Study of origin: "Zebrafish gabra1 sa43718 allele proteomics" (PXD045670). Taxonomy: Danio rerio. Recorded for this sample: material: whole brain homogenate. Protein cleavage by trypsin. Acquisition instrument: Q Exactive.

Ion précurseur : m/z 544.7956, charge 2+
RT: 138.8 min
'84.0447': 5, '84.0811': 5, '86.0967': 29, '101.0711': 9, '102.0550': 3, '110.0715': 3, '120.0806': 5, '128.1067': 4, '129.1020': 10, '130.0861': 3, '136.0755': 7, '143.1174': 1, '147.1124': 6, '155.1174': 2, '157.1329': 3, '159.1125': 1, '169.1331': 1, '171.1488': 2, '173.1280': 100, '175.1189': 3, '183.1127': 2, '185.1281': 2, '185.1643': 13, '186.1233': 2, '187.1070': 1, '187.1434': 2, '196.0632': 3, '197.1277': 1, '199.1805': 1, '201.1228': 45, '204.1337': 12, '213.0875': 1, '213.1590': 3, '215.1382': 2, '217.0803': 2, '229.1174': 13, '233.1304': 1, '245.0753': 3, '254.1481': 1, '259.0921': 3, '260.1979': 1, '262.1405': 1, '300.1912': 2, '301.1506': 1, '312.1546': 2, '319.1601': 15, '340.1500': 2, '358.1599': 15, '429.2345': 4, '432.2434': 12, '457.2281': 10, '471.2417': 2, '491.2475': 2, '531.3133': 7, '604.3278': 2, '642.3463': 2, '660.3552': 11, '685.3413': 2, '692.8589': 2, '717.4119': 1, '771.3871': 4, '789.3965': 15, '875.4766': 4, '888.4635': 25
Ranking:
  TVVEEVIDGK (99%)
Mods: none | Precursor mass error: +0.5 ppm | Share of listed intensity explained: 83% | Protein: Si:dkeyp-113d7.4 protein (krt1-19e, Q1JQ08) | Precursor neutral mass: 1087.577 Da
Fragment annotation:
173.1280: a2
201.1228: b2
86.0967: immonium L/I
888.4635: y8
358.1599: VEE internal
789.3965: y7
319.1601: y3
229.1174: VE internal
185.1643: VI-CO internal
204.1337: y2
432.2434: y4
660.3552: y6
129.1020: y1-H2O
457.2281: VVEE internal
531.3133: y5
147.1124: y1
84.0447: immonium E-H2O
84.0811: immonium K-NH3
771.3871: y7-H2O
429.2345: b4
102.0550: immonium E
213.1590: VI internal
130.0861: y1-NH3
259.0921: EE internal
642.3463: y6-H2O
186.1233: y2-H2O
300.1912: b3
471.2417: EEVI internal
183.1127: b2-H2O
340.1500: VEE-H2O internal
187.1070: y2-NH3
301.1506: y3-H2O